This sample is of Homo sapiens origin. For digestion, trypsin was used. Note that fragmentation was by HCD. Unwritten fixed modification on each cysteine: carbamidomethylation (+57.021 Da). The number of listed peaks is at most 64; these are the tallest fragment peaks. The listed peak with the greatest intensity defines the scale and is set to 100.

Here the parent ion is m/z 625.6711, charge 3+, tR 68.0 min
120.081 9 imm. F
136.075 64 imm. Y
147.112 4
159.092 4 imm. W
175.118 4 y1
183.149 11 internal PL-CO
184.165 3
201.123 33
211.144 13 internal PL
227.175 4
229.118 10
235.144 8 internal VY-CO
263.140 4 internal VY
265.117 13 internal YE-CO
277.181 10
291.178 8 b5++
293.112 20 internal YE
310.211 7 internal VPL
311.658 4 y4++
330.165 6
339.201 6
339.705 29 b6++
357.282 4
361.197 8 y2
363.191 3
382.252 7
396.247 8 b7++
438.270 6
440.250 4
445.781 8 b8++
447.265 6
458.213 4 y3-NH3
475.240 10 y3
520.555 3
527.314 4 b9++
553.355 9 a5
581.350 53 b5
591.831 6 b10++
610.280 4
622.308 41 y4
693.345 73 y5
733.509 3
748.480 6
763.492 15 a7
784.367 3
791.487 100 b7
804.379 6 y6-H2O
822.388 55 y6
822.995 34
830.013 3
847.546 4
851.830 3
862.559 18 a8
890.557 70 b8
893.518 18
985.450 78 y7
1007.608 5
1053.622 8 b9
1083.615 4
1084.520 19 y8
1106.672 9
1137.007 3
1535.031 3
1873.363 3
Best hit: (carb)-RPKGVPLVYEAFNWR
Match confidence: almost certain, 99%
Competing matches: n/a
PTMs: carbamylation on the N-terminus
Elemental formula: C88H131N25O21
Mass error: -2.0 ppm
Intensity explained: 78%
Precursor neutral mass: 1873.991 Da
Stretches of unproven order: R1-V5